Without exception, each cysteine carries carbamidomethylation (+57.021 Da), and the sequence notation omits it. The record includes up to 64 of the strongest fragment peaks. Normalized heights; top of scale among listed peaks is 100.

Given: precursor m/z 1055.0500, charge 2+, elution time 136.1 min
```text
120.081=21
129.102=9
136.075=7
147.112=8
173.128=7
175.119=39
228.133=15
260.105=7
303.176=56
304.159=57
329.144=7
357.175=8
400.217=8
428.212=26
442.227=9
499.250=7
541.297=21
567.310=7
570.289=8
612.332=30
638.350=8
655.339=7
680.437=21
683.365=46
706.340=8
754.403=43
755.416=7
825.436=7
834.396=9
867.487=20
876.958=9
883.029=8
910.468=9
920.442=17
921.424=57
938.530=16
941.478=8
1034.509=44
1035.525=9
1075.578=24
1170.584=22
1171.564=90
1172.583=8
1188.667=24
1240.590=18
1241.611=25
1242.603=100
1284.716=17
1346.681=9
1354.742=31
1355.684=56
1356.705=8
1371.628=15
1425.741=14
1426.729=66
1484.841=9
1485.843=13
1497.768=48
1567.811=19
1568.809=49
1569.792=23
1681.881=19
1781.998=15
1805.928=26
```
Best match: GAVEALAAALAHISGATSVDQ[Deamidated]R
Confidence in the match: very strong, 99%
PTMs: deamidation on Q21
Elemental formula: C89H149N27O32
Monoisotopic mass: 2108.0862 Da
Intensity explained: 67%
Protein match: Nucleolar RNA helicase 2 (DDX21, Q9NR30)
Protein positions: 606-627
Protein's organism: Homo sapiens
Measured neutral mass: 2108.085 Da
Residues whose order the peaks leave open: G1-V3, G15-A16, T17-D20
Interpreted peaks:
| m/z | ion |
|---|---|
| 175.119 | y1 |
| 228.133 | b3 |
| 304.159 | y2 |
| 357.175 | b4 |
| 400.217 | a5 |
| 428.212 | b5 |
| 541.297 | b6 |
| 612.332 | b7 |
| 638.350 | b14++ |
| 683.365 | b8 |
| 706.340 | y6 |
| 754.403 | b9 |
| 834.396 | y8 |
| 867.487 | b10 |
| 876.958 | y18++ |
| 921.424 | y9 |
| 938.530 | b11 |
| 941.478 | y19++ |
| 1034.509 | y10 |
| 1075.578 | b12 |
| 1171.564 | y11 |
| 1188.667 | b13 |
| 1242.603 | y12 |
| 1355.684 | y13 |
| 1426.729 | y14 |
| 1497.768 | y15 |
| 1568.809 | y16 |
| 1681.881 | y17 |
| 1805.928 | b20 |

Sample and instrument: Sample species: Homo sapiens. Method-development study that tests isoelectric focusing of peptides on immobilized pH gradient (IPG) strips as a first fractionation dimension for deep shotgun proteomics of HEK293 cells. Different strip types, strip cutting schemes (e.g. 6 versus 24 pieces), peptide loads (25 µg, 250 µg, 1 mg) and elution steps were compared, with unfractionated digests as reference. Sample conditions: run type: fraction series; strain: HEK293; material: cells; dose: 1 mg peptide; fraction: 03. The proteins underwent trypsin digestion. Which fragmentation method? HCD.